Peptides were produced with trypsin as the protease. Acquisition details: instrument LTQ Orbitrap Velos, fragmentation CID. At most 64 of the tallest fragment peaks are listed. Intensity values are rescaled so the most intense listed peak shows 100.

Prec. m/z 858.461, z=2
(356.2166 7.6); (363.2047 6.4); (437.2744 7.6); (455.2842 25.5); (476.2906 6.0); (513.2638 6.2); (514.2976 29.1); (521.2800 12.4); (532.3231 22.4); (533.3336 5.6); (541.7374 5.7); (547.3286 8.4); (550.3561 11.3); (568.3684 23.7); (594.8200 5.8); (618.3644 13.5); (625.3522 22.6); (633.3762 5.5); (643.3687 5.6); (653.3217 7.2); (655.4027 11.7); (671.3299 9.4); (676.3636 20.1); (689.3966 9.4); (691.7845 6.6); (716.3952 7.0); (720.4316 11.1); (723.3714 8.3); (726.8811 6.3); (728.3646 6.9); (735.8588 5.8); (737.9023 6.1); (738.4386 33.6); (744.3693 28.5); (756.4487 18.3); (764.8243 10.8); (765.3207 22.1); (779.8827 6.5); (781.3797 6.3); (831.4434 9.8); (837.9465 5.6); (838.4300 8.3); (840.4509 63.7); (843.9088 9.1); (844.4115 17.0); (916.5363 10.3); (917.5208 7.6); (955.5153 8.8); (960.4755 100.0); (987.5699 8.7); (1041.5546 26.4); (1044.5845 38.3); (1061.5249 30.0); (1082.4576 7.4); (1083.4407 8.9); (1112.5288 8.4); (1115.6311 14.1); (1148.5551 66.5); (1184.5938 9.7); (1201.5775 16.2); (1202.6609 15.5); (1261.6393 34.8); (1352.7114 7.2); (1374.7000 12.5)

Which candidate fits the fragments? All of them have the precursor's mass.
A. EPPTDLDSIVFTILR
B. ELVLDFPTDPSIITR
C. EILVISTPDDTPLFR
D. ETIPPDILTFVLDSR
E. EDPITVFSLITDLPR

The peptide is EILVISTPDDTPLFR (C).

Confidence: 0.99
Ion assignments: b3 356.2166, b4-H2O 437.2744, b4 455.2842, y4 532.3231, b5-H2O 550.3561, b5 568.3684, y5 633.3762, b6 655.4027, b7-H2O 738.4386, b7 756.4487, y8 960.4755, y9 1061.5249, y10 1148.5551, b11 1184.5938, y11 1261.6393